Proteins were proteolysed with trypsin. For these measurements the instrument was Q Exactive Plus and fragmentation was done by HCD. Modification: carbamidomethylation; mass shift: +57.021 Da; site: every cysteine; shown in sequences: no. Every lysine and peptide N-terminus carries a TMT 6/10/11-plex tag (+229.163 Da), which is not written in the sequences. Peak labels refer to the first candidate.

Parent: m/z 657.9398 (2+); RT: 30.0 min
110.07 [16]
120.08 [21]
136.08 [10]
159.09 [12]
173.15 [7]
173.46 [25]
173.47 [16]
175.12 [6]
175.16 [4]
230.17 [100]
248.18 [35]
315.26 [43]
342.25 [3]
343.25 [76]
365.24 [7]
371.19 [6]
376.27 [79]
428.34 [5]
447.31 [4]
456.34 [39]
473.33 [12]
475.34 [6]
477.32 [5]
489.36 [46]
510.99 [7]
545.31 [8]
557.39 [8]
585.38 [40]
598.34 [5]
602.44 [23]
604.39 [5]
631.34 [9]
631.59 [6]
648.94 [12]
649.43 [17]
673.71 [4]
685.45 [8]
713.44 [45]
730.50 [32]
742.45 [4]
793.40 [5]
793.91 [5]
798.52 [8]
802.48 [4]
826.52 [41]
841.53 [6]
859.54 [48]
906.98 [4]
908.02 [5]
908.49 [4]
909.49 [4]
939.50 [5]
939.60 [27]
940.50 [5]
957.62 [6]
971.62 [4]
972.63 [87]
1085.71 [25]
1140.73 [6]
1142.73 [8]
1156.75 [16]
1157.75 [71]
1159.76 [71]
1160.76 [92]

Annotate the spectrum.
376.27 [y1 +K], 489.36 [y2 +L], 602.44 [y3 +I], 730.50 [y4 +Q], 859.54 [y5 +E], 972.63 [y6 +I], 343.25 [b1 +I], 456.34 [b2 +I], 585.38 [b3 +E], 713.44 [b4 +Q], 826.52 [b5 +I], 939.60 [b6 +L], 841.53 [y5-H2O], 315.26 [a1], 428.34 [a2], 557.39 [a3], 685.45 [a4], 798.52 [a5], 648.94 [precursor-H2O^2], 649.43 [precursor-NH3^2], 371.19 [int(IEQ)], 230.17 [tag ion]

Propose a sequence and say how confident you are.
IIEQILK 99%